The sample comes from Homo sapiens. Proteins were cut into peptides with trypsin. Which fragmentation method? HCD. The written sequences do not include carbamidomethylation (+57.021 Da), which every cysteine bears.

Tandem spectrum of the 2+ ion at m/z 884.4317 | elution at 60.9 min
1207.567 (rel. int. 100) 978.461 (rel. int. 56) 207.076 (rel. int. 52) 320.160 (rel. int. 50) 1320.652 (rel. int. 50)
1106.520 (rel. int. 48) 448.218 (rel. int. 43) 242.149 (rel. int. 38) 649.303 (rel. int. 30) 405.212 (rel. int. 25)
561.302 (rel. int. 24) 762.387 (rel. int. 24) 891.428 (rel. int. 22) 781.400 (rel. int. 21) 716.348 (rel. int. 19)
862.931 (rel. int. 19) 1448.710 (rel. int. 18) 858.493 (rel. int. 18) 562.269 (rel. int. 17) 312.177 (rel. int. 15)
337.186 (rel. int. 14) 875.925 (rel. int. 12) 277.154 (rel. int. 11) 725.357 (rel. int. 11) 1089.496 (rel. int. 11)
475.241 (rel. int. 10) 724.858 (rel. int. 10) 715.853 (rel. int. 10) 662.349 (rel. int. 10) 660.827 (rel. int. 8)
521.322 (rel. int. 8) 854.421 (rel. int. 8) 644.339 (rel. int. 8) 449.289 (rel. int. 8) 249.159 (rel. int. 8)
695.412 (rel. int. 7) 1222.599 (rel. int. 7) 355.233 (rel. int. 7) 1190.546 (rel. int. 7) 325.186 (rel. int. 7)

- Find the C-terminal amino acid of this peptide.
  Residue: arginine (R).

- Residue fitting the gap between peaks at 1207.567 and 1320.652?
  Delta = 113.085; match: leucine or isoleucine (L/I) (residue mass 113.084).

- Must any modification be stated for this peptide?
  Yes. On the peptide: carbamylation on the N-terminus.

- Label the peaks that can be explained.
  {"y2 +HR": 312.177, "y3 +Y": 475.241, "y4 +S": 562.269, "y5 +S": 649.303, "y6 +L": 762.387, "y7 +E": 891.428, "y8 +S": 978.461, "y9 +Q": 1106.520, "y10 +T": 1207.567, "y11 +L": 1320.652, "y11^2+": 660.827, "y12 +Q": 1448.710, "y12^2+": 724.858, "y13^2+ +L": 781.400, "b1 +[Carbamyl]-Y": 207.076, "b2 +L": 320.160, "b3 +Q": 448.218, "b4 +L": 561.302, "b5 +T": 662.349, "y9-NH3": 1089.496, "y10-NH3": 1190.546, "y12-H2O^2+": 715.853, "y12-NH3^2+": 716.348, "b5-H2O": 644.339, "precursor-NH3^2+": 875.925, "internal LQ": 242.149, "internal LQL": 355.233, "y12^2+ 13C": 725.357}

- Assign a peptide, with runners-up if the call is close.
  {"[Carbamyl]-YLQLTQSELSSYHR": 0.99}

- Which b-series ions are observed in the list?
  b1, b2, b3, b4 and b5.

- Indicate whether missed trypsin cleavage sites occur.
  Missed cleavages: none.